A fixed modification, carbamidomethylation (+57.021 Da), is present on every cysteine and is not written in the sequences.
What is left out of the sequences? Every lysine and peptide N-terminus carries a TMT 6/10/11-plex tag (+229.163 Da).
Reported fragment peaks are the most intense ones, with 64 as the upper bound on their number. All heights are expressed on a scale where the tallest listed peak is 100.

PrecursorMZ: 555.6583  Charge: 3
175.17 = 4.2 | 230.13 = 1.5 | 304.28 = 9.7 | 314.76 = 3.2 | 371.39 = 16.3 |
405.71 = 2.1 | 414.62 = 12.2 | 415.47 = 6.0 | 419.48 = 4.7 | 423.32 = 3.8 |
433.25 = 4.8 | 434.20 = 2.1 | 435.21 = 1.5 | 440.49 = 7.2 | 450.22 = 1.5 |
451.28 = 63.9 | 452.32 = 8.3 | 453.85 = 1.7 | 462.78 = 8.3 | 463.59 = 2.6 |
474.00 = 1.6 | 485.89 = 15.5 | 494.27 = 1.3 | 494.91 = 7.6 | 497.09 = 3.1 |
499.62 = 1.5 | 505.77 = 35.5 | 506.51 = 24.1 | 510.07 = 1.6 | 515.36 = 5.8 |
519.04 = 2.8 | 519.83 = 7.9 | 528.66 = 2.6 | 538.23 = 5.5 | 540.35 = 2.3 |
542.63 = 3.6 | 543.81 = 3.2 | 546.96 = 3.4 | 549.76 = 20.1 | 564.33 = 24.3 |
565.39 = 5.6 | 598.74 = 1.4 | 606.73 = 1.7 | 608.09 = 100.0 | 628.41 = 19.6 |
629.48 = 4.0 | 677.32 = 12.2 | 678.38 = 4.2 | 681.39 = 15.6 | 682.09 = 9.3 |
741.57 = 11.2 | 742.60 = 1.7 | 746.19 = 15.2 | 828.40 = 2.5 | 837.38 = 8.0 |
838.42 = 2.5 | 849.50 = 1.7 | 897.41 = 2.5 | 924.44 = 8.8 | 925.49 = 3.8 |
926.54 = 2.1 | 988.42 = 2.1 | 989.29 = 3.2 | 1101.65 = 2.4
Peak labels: y1 +R 175.17 | y2 +E 304.28 | y3 +F 451.28 | y4 +L 564.33 | y5 +L 677.32 | y6 +C 837.38 | y6 2+ 419.48 | y7 +S 924.44 | y7 2+ 462.78 | b3 +ATL 515.36 | b4 +L 628.41 | b5 +L 741.57 | b5 2+ 371.39 | b6 +S 828.40 | b6 2+ 414.62 | b7 2+ +C 494.91 | b8 +L 1101.65 | b9 2+ +L 608.09 | b10 2+ +F 681.39 | b11 2+ +E 746.19 | y3-H2O 433.25 | b7-H2O 2+ 485.89 | precursor-H2O 3+ 549.76 | y3 isotope 452.32 | y4 isotope 565.39 | b4 isotope 629.48 | y5 isotope 678.38 | b5 isotope 742.60 | y6 isotope 838.42 | y7 isotope 925.49
Best match: ATLLLSCLLFER (firm, 99%)
Mods: only the fixed ones | Chemical formula: C73[13C]4H130N17[15N]O20S | Backbone bonds with an ion: 9 of 11 | Species: Paratrimastix pyriformis | Residues whose order the peaks leave open: A1-L3

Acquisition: Organism: Paratrimastix pyriformis. Sample conditions: material: cells; tmt channels: differential centrifugation subcellular fractions (LOPIT). The protease used was trypsin. MS/MS on Orbitrap Fusion, fragmentation by CID. Expect fragment mass errors of up to 0.5 m/z.